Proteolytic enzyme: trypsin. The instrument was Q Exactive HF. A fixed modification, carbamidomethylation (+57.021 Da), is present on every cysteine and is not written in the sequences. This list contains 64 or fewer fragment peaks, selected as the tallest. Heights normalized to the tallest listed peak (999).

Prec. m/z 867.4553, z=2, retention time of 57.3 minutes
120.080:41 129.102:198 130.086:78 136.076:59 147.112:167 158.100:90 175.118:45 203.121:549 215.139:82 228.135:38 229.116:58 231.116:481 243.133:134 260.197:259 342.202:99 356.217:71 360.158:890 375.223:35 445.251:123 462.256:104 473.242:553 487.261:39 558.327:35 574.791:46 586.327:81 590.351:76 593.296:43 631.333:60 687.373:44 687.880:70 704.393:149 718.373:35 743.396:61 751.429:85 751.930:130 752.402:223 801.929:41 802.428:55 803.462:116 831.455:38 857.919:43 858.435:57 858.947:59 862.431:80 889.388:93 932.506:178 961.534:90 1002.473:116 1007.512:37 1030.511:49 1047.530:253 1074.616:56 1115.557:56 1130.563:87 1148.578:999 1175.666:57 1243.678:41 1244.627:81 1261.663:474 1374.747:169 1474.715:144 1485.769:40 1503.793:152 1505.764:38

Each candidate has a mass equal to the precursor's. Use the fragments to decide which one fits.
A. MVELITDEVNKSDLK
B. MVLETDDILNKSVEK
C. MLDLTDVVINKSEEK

A, that is, MVELITDEVNKSDLK. b and y ions matched to peaks: 25 for A, 13 for B and 8 for C.

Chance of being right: 0.99
Fragment annotation:
  147.11 y1
  260.20 y2
  375.22 y3
  462.26 y4
  590.35 y5
  704.39 y6
  803.46 y7
  932.51 y8
  1047.53 y9
  1148.58 y10
  574.79 y10^2
  1261.66 y11
  631.33 y11^2
  1374.75 y12
  687.88 y12^2
  1503.79 y13
  752.40 y13^2
  801.93 y14^2
  231.12 b2
  360.16 b3
  473.24 b4
  586.33 b5
  687.37 b6
  1030.51 b9
  1474.72 b13
  129.10 y1-H2O
  130.09 y1-NH3
  1130.56 y10-H2O
  1244.63 y11-NH3
  1485.77 y13-H2O
  743.40 y13-H2O^2
  203.12 a2
  558.33 a5
  215.14 int. IT
  229.12 int. VE
  243.13 int. EL
  342.20 int. VEL
  356.22 int. ELI
  802.43 y14^2+i